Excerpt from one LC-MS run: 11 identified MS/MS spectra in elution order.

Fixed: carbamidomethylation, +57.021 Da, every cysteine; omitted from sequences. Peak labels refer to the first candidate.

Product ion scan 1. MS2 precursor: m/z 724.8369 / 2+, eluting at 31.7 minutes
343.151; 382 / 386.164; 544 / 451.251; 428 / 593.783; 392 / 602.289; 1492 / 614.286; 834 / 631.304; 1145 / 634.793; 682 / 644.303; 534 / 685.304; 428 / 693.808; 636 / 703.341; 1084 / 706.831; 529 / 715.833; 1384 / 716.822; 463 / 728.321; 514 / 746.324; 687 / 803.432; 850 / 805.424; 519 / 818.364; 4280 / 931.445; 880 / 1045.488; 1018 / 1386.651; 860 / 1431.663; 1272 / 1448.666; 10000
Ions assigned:
386.16	b5-18
602.29	y6
631.30	b7
703.34	y7
715.83	precursor-18^2+
728.32	b8-18
746.32	b8
818.36	y8
931.45	y9
1045.49	y10
1448.67	precursor
Assignment: SGTGTNLDTGADSPR [high, 90%]

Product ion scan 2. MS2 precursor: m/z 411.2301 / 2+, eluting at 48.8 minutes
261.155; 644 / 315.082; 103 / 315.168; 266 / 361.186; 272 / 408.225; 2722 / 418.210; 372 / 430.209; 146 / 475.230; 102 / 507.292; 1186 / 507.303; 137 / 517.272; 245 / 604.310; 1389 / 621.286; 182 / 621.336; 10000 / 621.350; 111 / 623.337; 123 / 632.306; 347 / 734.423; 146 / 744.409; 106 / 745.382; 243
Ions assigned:
261.16	y3
315.17	b3
361.19	int(NVF)
408.23	y4
418.21	int(NVFG)
507.29	y5
604.31	y6-17
621.34	y6
734.42	y7
Assignment: SINVFGGK [very high, 99%]

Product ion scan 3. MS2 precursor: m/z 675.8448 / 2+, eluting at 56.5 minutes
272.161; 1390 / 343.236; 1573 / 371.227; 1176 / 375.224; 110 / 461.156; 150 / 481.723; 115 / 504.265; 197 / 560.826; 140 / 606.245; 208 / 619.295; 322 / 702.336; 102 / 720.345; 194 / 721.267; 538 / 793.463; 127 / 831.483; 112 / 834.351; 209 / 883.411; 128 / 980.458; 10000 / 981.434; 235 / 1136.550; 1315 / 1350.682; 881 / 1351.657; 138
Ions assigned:
272.16	b3
343.24	a4
371.23	b4
375.22	y3
461.16	int(TDED)
481.72	y8-18^2+
504.27	y4
606.25	int(PYTDE)
619.30	y5
702.34	y6-18
720.35	y6
721.27	int(PYTDED)
883.41	y7
980.46	y8
1136.55	y10
1350.68	precursor
Assignment: TLGVPYTDEDIK [very high, 99%]

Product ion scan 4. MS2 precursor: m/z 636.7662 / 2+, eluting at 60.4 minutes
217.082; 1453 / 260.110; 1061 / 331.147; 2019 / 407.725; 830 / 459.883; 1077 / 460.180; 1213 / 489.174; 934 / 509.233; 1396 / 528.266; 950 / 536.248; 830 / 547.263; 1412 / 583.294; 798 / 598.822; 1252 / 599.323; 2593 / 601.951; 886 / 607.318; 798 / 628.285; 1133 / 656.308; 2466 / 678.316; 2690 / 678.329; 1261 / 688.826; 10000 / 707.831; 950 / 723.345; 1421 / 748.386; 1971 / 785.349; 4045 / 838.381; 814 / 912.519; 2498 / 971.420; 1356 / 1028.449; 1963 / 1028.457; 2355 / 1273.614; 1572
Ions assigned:
217.08	a2
509.23	y5
656.31	y6
785.35	y7
971.42	y8
1028.45	y9
Assignment: DEGWEFGMSSK [very high, 99%]

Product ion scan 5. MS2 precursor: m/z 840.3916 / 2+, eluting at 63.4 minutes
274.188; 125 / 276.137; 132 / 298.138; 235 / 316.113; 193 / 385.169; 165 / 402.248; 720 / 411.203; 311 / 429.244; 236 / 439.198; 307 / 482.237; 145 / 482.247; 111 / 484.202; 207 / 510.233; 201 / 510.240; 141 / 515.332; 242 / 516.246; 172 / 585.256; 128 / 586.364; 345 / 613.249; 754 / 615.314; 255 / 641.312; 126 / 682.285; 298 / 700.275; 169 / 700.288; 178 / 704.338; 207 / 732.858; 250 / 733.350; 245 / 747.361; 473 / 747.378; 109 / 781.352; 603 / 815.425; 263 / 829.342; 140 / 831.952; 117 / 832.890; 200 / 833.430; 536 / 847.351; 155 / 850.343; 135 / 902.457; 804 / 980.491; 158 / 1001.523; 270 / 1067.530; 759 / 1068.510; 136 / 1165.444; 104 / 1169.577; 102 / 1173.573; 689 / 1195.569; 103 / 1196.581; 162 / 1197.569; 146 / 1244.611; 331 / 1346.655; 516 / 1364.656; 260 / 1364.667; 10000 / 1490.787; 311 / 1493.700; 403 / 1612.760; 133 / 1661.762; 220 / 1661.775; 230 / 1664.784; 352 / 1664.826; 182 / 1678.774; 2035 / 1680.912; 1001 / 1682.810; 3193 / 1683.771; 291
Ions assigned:
274.19	y2
298.14	int(AEP)
316.11	b3
385.17	int(PAES)
402.25	y3
482.24	y8-17^2+
484.20	b5
515.33	y4
585.26	a6
586.36	y5
613.25	b6
700.28	b7
747.36	y13^2+
815.43	y7-18
829.34	b8-18
833.43	y7
847.35	b8
980.49	y8
1067.53	y9
1165.44	b11
1196.58	y10
1346.66	y12-18
1364.67	y12
1493.70	y13
Assignment: DAEPAESFSCAIQVR [very high, 99%]

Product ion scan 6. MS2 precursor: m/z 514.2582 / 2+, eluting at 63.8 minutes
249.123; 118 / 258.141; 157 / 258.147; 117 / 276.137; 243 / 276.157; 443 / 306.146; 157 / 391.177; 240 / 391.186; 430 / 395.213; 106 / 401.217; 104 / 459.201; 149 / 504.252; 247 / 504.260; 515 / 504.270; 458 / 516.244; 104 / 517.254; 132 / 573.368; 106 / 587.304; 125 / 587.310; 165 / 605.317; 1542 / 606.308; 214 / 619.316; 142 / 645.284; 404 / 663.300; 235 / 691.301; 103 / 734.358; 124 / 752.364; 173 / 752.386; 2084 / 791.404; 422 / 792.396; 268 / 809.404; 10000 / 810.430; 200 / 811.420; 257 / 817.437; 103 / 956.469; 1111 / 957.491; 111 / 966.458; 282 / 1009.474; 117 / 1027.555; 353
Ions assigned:
249.12	int(FT)
258.15	y2-18
276.14	b3
276.16	y2
306.15	int(GFT)
391.19	y3
504.27	y4
587.30	y5-18
605.32	y5
734.36	b7-18
752.36	b7
752.39	y6
791.40	y7-18
809.40	y7
956.47	y8
Assignment: AFGFTLDEK [very high, 99%]

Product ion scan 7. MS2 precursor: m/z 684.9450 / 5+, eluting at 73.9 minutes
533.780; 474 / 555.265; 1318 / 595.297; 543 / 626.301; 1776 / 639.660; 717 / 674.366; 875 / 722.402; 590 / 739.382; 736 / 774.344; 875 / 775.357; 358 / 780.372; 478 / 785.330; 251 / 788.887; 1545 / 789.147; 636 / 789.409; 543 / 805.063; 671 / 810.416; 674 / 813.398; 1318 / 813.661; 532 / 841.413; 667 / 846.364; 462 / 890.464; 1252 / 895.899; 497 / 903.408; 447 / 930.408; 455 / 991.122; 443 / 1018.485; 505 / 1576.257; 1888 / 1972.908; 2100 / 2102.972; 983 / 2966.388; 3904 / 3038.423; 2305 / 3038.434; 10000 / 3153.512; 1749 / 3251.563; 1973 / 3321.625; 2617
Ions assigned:
533.78	y9^2+
555.27	y4
626.30	y5
639.66	y17^3+
674.37	y12^2+
722.40	y13-17^2+
739.38	y6
810.42	y7
890.46	y16^2+
1576.26	y28^2+
3038.42	y27
3321.63	y30
Assignment: VAVIAGEDQHFAEHHGFDLPAIQQALAHNER [high, 90%]

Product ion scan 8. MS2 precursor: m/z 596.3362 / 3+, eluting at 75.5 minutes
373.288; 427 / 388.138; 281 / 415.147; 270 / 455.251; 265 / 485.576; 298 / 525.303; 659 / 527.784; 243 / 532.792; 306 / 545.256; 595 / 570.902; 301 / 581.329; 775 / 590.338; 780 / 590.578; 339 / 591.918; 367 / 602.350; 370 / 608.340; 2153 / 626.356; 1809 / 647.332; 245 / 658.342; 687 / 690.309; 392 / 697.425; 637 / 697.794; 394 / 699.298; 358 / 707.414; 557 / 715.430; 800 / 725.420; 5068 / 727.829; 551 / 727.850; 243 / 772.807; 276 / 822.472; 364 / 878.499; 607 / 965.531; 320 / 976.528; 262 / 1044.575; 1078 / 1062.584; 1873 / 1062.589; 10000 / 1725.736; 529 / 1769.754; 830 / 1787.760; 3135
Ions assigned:
455.25	b9^2+
525.30	b5
527.78	b10-18^2+
581.33	y10^2+
590.34	precursor-18^3+
602.35	y5
608.34	b6-18
626.36	b6
690.31	int(PSYIND)
697.43	y6-18
707.41	b7-18
715.43	y6
725.42	b7
822.47	b8
878.50	y7
965.53	y8
1044.58	y9-18
1062.58	y9
Assignment: KAEPVTVPSYINDIIK [very high, 99%]

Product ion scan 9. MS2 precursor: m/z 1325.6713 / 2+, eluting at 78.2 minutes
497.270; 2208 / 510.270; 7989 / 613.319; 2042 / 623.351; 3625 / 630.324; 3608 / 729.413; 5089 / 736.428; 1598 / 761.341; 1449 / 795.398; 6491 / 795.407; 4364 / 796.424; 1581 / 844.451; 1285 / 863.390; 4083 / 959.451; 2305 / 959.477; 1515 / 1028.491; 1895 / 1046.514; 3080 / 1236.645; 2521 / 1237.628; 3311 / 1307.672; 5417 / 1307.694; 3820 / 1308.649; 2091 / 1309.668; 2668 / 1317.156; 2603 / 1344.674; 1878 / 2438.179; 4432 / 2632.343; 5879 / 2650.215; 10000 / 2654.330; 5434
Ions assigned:
497.27	b5-18
510.27	y4
623.35	y5
729.41	b7
736.43	y6
844.45	b8
959.48	b9
1028.49	b10-18
1046.51	b10
1236.65	y11
1307.67	y12
1317.16	precursor-17^2+
2438.18	y23
Assignment: VLSNTTLDDSPTVAPNGTMLIYATR [high, 90%]

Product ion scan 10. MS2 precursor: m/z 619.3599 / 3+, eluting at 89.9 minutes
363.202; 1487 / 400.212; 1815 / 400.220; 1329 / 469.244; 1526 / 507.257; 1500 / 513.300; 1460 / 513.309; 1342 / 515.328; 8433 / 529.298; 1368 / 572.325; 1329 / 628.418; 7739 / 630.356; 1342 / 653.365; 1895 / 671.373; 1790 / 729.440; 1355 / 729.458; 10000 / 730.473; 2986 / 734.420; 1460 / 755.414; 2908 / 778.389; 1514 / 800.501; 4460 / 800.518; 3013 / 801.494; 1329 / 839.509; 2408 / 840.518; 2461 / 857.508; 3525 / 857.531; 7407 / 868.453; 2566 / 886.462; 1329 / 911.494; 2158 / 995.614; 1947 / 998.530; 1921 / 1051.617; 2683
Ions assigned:
400.22	b5
513.30	b6
515.33	y4
628.42	y5
653.37	b8-18
671.37	b8
729.46	y6
800.50	y7
839.51	y8-18
840.52	y8-18 isotope
857.53	y8
868.45	b11-18
886.46	b11
Assignment: GATGLLTGAGSLGATINLIR [high, 90%]

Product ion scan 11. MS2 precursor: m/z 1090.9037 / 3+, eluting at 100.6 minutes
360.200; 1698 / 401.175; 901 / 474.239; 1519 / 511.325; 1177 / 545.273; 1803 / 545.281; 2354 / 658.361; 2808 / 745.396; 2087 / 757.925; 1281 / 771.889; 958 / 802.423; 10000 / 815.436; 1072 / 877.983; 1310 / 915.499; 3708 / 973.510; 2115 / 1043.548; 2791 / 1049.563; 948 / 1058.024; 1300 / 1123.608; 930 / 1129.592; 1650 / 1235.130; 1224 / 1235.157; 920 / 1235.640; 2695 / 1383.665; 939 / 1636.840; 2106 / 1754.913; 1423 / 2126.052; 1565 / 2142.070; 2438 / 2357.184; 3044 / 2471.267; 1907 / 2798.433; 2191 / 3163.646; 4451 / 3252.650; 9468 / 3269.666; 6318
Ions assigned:
360.20	y4
401.18	int(SANQ)
474.24	y5
511.33	b6
545.28	y6
658.36	y7
745.40	y8
802.42	y9
915.50	y10
973.51	b10
1043.55	y11
1129.59	b12
2142.07	y21
Assignment: LVAGGLNNAYGVLESANQDLDLQLGSLANAGGR [high, 90%]

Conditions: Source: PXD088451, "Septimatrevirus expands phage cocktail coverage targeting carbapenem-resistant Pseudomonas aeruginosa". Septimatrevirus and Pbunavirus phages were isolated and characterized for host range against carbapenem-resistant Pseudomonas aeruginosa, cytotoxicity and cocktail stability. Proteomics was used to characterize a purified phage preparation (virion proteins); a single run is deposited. Cleaved with trypsin. The measurements were made on timsTOF HT.